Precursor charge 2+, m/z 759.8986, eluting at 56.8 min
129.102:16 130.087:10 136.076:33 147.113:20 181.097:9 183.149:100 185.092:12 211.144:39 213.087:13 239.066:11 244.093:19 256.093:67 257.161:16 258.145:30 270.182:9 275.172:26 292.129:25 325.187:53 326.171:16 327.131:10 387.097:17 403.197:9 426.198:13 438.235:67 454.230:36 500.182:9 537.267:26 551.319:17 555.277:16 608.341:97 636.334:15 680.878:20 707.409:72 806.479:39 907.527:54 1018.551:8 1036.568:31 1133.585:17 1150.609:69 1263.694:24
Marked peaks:
147.113 y(1)
275.172 y(2)
438.235 y(3)
551.319 y(4)
608.341 y(5)
707.409 y(6)
806.479 y(7)
907.527 y(8)
1036.568 y(9)
1150.609 y(10)
1263.694 y(11)
680.878 y(12)++
256.093 b(2)
129.102 y(1)-H2O
130.087 y(1)-NH3
257.161 y(2)-H2O
258.145 y(2)-NH3
1018.551 y(9)-H2O
1133.585 y(10)-NH3
183.149 int(PL-CO)
211.144 int(PL)
244.093 int(NE)
270.182 int(VGL)
292.129 int(YQ)
325.187 int(PLN)
454.230 int(PLNE)
555.277 int(PLNET)
136.076 immonium Y
Likeliest peptide: [Carbamyl]-DPLNETVVGLYQK
Confidence in the match: 99%
Modifications: carbamylation on the N-terminus; Precursor mass error: +6.6 ppm; Intensity explained: 87%; Bond coverage: 12 of 12; Measured neutral mass: 1517.783 Da; Order not shown by the fragments: none

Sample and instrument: Species sampled: Homo sapiens. The sample: clinical group: histologically normal; time: adult; material: heart; extract: basic reversed-phase peptide fractionation; method: basic reversed-phase fractionation, LTQ Orbitrap Velos; fraction: 09. Digest: trypsin. Fragmentation type: HCD.